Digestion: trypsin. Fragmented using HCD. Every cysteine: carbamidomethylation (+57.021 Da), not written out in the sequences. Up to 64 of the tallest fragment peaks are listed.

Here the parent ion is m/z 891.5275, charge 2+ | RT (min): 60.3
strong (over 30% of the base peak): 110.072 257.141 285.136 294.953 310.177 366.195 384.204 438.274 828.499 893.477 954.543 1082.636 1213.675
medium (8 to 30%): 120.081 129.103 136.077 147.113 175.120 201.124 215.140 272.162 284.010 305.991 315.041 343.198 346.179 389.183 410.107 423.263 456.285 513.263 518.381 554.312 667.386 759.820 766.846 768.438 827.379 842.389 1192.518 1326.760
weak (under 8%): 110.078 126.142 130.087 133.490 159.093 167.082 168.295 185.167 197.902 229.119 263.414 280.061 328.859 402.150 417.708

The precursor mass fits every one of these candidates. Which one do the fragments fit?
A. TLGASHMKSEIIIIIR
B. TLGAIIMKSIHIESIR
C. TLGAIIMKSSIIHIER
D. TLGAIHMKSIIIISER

The peptide is TLGAIIMKSSIIHIER (C).

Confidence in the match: very high
Ion assignments: 110.072 -> H immonium | 175.120 -> y1 | 215.140 -> b2 | 272.162 -> b3 | 343.198 -> b4 | 438.274 -> b5-H2O | 456.285 -> b5 | 554.312 -> y4 | 667.386 -> y5 | 828.499 -> b8 | 954.543 -> y8 | 1082.636 -> y9 | 1213.675 -> y10 | 1326.760 -> y11